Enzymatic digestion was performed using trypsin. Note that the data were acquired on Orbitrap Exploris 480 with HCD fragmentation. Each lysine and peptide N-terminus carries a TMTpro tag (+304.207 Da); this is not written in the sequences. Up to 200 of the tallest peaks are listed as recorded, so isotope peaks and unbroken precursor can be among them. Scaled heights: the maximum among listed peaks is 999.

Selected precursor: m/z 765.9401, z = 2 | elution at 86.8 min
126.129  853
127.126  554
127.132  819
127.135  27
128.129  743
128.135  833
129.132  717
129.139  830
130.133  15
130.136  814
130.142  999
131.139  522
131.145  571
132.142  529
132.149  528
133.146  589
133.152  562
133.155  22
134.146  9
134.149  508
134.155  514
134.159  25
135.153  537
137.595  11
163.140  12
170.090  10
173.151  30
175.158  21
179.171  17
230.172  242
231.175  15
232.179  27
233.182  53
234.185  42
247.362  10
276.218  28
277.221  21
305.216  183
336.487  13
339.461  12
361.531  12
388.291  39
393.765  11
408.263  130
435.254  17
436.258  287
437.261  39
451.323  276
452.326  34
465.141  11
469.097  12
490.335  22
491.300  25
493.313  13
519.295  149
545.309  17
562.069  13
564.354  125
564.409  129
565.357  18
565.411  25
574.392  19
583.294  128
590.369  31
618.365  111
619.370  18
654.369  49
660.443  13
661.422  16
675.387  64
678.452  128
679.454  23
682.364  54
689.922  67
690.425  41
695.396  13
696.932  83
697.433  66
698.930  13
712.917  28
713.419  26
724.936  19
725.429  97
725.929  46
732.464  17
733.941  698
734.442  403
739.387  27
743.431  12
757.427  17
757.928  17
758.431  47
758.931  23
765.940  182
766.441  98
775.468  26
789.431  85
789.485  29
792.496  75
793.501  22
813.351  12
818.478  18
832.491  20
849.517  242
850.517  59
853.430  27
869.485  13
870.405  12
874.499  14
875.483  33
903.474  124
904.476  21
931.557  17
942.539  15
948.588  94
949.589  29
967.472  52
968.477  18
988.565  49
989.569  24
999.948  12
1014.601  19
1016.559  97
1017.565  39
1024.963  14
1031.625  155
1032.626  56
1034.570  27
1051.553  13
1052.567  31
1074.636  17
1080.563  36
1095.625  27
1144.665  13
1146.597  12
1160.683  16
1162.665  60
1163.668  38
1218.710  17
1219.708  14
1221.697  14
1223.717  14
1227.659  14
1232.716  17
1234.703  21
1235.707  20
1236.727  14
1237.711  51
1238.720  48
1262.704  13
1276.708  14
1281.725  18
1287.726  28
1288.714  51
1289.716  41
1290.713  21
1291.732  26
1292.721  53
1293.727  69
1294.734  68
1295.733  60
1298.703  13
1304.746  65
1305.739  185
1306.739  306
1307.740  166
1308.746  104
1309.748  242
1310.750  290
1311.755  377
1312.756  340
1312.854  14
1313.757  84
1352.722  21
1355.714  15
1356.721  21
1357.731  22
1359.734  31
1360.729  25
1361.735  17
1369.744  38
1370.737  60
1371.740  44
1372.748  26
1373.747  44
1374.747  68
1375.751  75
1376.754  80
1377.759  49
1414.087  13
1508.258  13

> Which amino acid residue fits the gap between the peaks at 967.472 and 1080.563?
The gap equals 113.091 and corresponds to leucine or isoleucine (L/I), which has a residue mass of 113.084.

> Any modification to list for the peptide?
Yes (oxidation on M2).

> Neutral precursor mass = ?
M = (m/z − 1.00728) × 2 = 1529.866 Da.

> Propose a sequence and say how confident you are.
  MM(+15.99)VGNNLK (prob. 99%)

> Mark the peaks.
130.142 [reporter ion]; 126.129 [reporter ion]; 128.135 [reporter ion]; 129.139 [reporter ion]; 127.132 [reporter ion]; 130.136 [reporter ion]; 128.129 [reporter ion]; 129.132 [reporter ion]; 733.941 [p-CH4SO++]; 133.146 [reporter ion]; 131.145 [reporter ion]; 133.152 [reporter ion]; 127.126 [reporter ion]; 135.153 [reporter ion]; 132.142 [reporter ion]; 132.149 [reporter ion]; 131.139 [reporter ion]; 134.155 [reporter ion]; 134.149 [reporter ion]; 734.442 [p-CH4SO++ 13C]; 436.258 [b1]; 451.323 [y1]; 849.517 [y5]; 305.216 [intact tag]; 765.940 [p++]; 1031.625 [y7-CH4SO]; 519.295 [b2-CH4SO]; 408.263 [a1]; 564.409 [y2]; 583.294 [b2]; 678.452 [y3]; 903.474 [b6-CH4SO]; 618.365 [b3-CH4SO]; 766.441 [p++ 13C]; 1016.559 [b7-CH4SO]; 948.588 [y6]; 789.431 [b5-CH4SO]; 792.496 [y4]; 675.387 [b4-CH4SO]; 850.517 [y5 13C]; 1032.626 [y7-CH4SO 13C]; 682.364 [b3]; 967.472 [b6]; 654.369 [a3]; 437.261 [b1 13C]; 1017.565 [b7-CH4SO 13C]; 1080.563 [b7]; 452.326 [y1 13C]; 1052.567 [a7]; 949.589 [y6 13C]; 853.430 [b5]; 739.387 [b4]; 1095.625 [y7]; 127.135 [reporter ion]; 775.468 [y4-NH3]; 134.159 [reporter ion]; 565.411 [y2 13C]; 679.454 [y3 13C]; 793.501 [y4 13C]; 133.155 [reporter ion]; 904.476 [b6-CH4SO 13C]; 832.491 [y5-NH3]; 968.477 [b6 13C]; 619.370 [b3-CH4SO 13C]; 757.427 [p-NH3++]; 931.557 [y6-NH3]; 757.928 [p-NH3++ 13C]; 661.422 [y3-NH3]; 130.133 [reporter ion]; 660.443 [y3-H2O]; 134.146 [reporter ion]